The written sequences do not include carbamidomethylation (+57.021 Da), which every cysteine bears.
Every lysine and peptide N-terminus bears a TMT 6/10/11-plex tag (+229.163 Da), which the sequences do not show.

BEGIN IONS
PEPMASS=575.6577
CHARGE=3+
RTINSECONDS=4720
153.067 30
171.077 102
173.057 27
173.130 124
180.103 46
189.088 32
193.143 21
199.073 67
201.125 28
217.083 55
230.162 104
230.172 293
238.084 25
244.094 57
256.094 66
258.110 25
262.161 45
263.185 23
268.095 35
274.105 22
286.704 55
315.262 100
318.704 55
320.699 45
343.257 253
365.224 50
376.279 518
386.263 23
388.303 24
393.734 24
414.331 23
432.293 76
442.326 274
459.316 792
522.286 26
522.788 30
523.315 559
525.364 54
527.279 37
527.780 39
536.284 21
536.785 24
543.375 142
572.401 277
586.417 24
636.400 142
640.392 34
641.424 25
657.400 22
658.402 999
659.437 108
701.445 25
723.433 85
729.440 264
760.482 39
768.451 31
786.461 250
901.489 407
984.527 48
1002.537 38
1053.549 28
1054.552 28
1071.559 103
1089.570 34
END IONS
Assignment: IVTDAGDTSLM[Oxidation]K
How sure: confident, 99%
Lower-ranked matches: -
Modifications: oxidation on M11; Elemental formula: C68[13C]8H131N15[15N]2O25S; Calculated mass: 1723.9432 Da; Mass error: +4.7 ppm; Bond coverage: 11 of 11; Neutral mass: 1723.951 Da; Cleavage: one end was not made by the enzyme
Ions assigned: 376.279: y1, 523.315: y2, 262.161: y2++, 636.400: y3, 318.704: y3++, 723.433: y4, 343.257: b1, 442.326: b2, 543.375: b3, 658.402: b4, 729.440: b5, 786.461: b6, 901.489: b7, 1002.537: b8, 1089.570: b9, 459.316: y2-CH4SO, 230.162: y2-CH4SO++, 572.401: y3-CH4SO, 286.704: y3-CH4SO++, 659.437: y4-CH4SO, 760.482: y5-CH4SO, 525.364: b3-H2O, 640.392: b4-H2O, 768.451: b6-H2O, 984.527: b8-H2O, 1071.559: b9-H2O, 315.262: a1, 414.331: a2, 701.445: a5, 171.077: int TS-H2O, 173.057: int GD, 173.130: int VT-CO, 189.088: int TS, 199.073: int TD-H2O, 201.125: int VT, 217.083: int TD, 244.094: int DAG, 256.094: int GDT-H2O, 274.105: int GDT, 230.172: whole tag

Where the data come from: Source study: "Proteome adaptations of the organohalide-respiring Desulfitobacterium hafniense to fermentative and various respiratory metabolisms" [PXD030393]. Biological source: Desulfitobacterium hafniense DCB-2. The sample: strain: DCB-2; material: cells; extract: OFF-Gel peptide fraction; fraction: 01. The digesting enzyme was trypsin. Mass spectrometer: Orbitrap Fusion Lumos. Fragmentation method: HCD.